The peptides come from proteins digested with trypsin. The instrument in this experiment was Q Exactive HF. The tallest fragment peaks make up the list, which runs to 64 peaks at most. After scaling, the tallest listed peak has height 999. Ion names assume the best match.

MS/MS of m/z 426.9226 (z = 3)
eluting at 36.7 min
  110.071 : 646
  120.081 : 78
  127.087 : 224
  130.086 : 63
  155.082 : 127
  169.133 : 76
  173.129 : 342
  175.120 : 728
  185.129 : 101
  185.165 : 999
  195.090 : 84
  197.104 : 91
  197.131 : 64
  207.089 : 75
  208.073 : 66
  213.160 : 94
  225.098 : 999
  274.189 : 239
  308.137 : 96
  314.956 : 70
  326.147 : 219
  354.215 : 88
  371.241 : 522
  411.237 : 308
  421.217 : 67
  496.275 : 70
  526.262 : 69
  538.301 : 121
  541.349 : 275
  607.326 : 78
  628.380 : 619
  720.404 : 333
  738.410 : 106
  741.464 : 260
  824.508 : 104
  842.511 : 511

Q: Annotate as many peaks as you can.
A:
175.120 y1 +R
274.189 y2 +V
371.241 y3 +P
541.349 y5 +IG
628.380 y6 +S
741.464 y7 +L
842.511 y8 +T
213.160 b2 +LV
538.301 b5 +SHT
738.410 b7 +LS
354.215 y3-NH3
411.237 y4-NH3
824.508 y8-H2O
720.404 b7-H2O
185.165 a2
127.087 GP-CO internal
155.082 GP internal
169.133 PV-CO internal
197.104 SH-CO internal
197.131 PV internal
207.089 SH-H2O internal
225.098 SH internal
308.137 SHT-H2O internal
326.147 SHT internal
110.071 imm H

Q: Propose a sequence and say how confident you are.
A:
- LVSHTLSIGPVR (99%)

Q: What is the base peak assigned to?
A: At m/z 185.165 the ion is a2, which denotes the first 2 residues (LV), charge 1+, minus CO.